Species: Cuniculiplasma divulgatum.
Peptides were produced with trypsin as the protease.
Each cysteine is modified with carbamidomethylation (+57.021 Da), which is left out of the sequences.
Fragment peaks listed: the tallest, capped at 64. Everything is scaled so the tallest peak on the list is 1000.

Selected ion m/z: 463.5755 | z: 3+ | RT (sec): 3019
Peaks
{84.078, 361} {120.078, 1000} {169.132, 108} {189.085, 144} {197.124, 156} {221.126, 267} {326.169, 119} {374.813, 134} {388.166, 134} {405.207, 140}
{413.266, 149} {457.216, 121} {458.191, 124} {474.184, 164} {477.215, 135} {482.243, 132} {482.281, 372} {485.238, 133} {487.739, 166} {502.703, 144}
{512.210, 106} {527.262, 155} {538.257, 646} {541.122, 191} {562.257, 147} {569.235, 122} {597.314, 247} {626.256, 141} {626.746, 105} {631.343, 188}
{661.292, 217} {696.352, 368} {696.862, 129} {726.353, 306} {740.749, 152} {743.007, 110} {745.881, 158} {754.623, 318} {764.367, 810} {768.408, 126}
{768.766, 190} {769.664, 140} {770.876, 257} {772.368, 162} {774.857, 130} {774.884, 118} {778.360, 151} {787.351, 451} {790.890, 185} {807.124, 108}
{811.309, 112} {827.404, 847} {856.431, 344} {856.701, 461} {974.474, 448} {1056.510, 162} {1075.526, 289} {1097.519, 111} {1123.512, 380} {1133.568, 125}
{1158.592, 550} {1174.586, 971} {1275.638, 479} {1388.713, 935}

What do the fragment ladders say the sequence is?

The precursor ion (m/z 463.5755, charge 3+) has a neutral mass of 1387.705 Da.

y series, reading in from the C-terminus, initial value water plus a proton (19.018):
y? 482.281: +463.263 = an unassigned stretch
y? 597.314: +115.033 = D
y? 726.353: +129.039 = E
y? 827.404: +101.051 = T
y? 974.474: +147.070 = F
y? 1075.526: +101.052 = T
y? 1174.586: +99.060 = V
y? 1275.638: +101.052 = T
Delta mass, final y ion to intact peptide (MH+): 113.07 = L/I

These singly charged ions give only part of the sequence: LTVTFTED[463.263 Da]. Leu and Ile weigh the same, so both are written L.

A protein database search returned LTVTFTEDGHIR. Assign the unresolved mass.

- GHIR: calculated 463.266, observed 463.263
Whole peptide: calculated 1387.710 Da, measured 1387.705.

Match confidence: 99%
What each peak is: y4+ (482.28); y5+ (597.31); y6+ (726.35); y7+ (827.40); y8+ (974.47); y8++ (487.74); y9+ (1075.53); y9++ (538.26); y10+ (1174.59); y11+ (1275.64); y7-H2O++ (405.21); precursor+ (1388.71)